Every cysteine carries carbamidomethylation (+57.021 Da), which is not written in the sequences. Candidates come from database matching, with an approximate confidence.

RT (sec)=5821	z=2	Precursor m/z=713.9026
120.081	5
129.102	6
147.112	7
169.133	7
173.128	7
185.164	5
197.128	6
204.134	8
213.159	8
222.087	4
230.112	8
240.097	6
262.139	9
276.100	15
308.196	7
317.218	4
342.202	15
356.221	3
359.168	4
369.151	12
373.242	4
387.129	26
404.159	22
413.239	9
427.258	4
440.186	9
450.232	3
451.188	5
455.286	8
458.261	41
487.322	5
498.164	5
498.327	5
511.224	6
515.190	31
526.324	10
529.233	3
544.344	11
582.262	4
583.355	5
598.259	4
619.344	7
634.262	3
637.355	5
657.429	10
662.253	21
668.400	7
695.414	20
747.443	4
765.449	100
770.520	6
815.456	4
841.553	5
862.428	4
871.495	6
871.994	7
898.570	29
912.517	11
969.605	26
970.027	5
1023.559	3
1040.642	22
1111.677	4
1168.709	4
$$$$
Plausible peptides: {"GGGSGAAAGAIIGGLIGK": "very strong, 99%"}
PTMs: none
Precursor mass error: -2.3 ppm
Measured neutral mass: 1425.791 Da
Cleavage: one end was not made by the enzyme
Order taken from the database: G1-S4, G14-L15
Explained peaks: y1-H2O = 129.102, y1 = 147.112, y2 = 204.134, y3 = 317.218, b6-H2O = 369.151, b7-H2O = 440.186, y5 = 487.322, b8-H2O = 511.224, b8 = 529.233, y6 = 544.344, y7 = 657.429, y8 = 770.520, y9 = 841.553, y10 = 898.570, y11 = 969.605, y12 = 1040.642, y13 = 1111.677, y14 = 1168.709

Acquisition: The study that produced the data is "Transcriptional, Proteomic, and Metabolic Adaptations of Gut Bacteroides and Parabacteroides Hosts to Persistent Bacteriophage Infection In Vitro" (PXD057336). Cleaved with trypsin. Precursors were fragmented using HCD; instrument: Orbitrap Exploris 480.